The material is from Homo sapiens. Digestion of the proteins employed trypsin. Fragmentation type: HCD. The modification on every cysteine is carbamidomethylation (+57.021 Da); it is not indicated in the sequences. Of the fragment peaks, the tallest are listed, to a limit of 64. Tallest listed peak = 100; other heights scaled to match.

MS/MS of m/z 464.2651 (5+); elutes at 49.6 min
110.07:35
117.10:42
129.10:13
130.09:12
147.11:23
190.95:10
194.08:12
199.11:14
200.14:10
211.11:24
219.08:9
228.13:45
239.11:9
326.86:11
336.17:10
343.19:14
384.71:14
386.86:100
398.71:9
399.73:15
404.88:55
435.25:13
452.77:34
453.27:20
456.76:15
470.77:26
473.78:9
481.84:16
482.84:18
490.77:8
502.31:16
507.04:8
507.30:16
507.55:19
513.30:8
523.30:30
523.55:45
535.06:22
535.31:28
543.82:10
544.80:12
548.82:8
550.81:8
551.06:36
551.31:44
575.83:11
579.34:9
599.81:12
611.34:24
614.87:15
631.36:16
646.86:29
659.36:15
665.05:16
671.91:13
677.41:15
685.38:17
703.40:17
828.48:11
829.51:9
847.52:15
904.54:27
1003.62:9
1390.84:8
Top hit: VQPTHVIHLAAM[Oxidation]VGGLFRNIK (prob. 0.99)
PTMs: oxidation on M12
Monoisotopic mass: 2316.2889 Da
Precursor error: +0.1 ppm
Source protein: GDP-L-fucose synthase (GFUS, Q13630)
Residues: 61-81
Observed mass: 2316.289 Da
Assigned peaks: 110.07 imm. H, 129.10 y1-H2O, 130.09 y1-NH3, 147.11 y1, 200.14 a2, 211.11 b2-NH3, 228.13 b2, 336.17 int. PTH, 452.77 y8^2, 456.76 b8^2, 502.31 y9^2, 513.30 b9^2, 548.82 b10^2, 575.83 y10^2, 611.34 y11^2, 614.87 y12-CH4SO^2, 631.36 y17^3, 646.86 y12^2, 665.05 y18^3, 677.41 y5, 685.38 int. PTHVIH, 703.40 y13^2, 828.48 y15^2, 847.52 y7, 904.54 y8, 1003.62 y9